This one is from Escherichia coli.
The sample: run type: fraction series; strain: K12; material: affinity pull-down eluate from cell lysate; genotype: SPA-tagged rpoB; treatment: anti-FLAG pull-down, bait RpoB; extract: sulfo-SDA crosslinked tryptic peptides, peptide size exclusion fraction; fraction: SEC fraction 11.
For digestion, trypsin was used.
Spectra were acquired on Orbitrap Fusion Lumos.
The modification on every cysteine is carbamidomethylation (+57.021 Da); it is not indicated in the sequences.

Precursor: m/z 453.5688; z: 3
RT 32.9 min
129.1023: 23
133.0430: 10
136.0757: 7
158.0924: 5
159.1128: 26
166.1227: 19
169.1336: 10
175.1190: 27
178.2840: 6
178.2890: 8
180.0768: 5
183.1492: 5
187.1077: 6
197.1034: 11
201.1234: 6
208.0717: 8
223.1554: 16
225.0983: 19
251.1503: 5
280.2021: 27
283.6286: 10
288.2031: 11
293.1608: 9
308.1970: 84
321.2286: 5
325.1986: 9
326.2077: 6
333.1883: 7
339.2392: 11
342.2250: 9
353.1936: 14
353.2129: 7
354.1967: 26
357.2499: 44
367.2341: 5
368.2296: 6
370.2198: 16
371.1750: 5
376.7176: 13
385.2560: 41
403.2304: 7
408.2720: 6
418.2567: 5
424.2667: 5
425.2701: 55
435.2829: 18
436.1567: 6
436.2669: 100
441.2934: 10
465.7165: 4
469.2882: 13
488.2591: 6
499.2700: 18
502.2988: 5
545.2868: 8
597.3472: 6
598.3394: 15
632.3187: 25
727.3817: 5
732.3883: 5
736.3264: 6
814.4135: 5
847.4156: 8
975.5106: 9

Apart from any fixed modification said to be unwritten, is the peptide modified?
No, none.

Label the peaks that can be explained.
133.0430 is imm. C(cam) | 158.0924 is y_1-NH3 | 175.1190 is y_1 | 288.2031 is y_2 | 321.2286 is b_3-H2O | 339.2392 is b_3 | 368.2296 is y_3-NH3 | 385.2560 is y_3 | 499.2700 is b_4 | 545.2868 is y_4 | 598.3394 is b_5 | 632.3187 is y_5 | 727.3817 is b_6 | 814.4135 is b_7

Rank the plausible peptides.
1) KPICVESCPLR (prob. 99%)

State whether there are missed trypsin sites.
Count: 0.